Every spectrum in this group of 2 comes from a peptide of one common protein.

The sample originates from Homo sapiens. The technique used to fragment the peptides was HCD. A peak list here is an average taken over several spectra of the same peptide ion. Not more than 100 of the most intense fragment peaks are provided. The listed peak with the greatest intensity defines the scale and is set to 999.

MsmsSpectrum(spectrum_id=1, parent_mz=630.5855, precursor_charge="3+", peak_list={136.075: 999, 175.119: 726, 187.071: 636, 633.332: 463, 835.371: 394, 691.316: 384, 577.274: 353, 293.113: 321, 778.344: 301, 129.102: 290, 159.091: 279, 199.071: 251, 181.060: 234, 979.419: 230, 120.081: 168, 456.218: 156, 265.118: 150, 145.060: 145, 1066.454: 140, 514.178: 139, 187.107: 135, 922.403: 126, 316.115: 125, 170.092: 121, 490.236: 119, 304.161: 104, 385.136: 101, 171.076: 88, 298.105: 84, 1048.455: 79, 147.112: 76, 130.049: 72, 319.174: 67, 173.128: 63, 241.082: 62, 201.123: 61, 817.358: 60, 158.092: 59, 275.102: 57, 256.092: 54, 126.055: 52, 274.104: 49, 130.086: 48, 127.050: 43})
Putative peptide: ESGEEYESGSGSNSWER
Confidence: 99%
What each peak is: 175.119 y1; 304.161 y2; 490.236 y3; 577.274 y4; 691.316 y5; 778.344 y6; 835.371 y7; 922.403 y8; 979.419 y9; 1066.454 y10; 274.104 b3; 158.092 y1-NH3; 817.358 y7-H2O; 1048.455 y10-H2O; 199.071 b2-H2O; 256.092 b3-H2O; 385.136 b4-H2O; 514.178 b5-H2O; 127.050 internal-SG-H2O; 145.060 internal-SG; 187.071 internal-GE; 265.118 internal-EY-CO; 275.102 internal-EY-H2O; 293.113 internal-EY; 298.105 internal-GEE-H2O; 316.115 internal-GEE; 136.075 imm(Y); 159.091 imm(W)

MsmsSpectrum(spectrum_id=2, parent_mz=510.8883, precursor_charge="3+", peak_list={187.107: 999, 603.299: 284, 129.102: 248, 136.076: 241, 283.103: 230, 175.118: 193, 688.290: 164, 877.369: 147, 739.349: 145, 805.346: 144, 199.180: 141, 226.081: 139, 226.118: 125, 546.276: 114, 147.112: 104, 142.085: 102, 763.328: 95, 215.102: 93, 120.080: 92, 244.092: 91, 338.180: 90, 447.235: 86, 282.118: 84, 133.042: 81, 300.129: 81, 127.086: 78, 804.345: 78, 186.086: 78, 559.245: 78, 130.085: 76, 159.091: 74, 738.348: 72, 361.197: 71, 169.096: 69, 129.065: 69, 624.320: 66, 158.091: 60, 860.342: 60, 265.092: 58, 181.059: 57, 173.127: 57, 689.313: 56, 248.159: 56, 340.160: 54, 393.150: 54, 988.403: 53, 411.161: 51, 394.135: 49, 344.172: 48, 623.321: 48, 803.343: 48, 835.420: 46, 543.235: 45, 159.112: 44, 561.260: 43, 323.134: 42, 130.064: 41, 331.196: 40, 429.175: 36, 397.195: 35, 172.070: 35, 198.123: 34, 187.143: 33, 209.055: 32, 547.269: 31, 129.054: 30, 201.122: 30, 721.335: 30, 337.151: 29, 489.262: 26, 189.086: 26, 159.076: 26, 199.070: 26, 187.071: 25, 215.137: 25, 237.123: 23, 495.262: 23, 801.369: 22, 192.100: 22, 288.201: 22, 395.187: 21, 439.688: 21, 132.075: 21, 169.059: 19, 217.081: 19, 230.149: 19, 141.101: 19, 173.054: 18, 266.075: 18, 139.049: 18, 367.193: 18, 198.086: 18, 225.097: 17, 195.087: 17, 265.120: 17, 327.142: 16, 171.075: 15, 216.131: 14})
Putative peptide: ENGQPQNC(cam)GGQWR
Confidence: 99%
What each peak is: 175.118 y1; 361.197 y2; 546.276 y4; 603.299 y5; 763.328 y6; 877.369 y7; 244.092 b2; 429.175 b4; 158.091 y1-NH3; 344.172 y2-NH3; 860.342 y7-NH3; 988.403 y8-NH3; 543.235 y9-NH3^2; 226.081 b2-H2O; 283.103 b3-H2O; 411.161 b4-H2O; 300.129 internal-NGQ; 340.160 internal-PQN; 133.042 imm(C(cam)); 159.091 imm(W)

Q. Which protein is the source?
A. Filaggrin-2 (FLG2, Q5D862).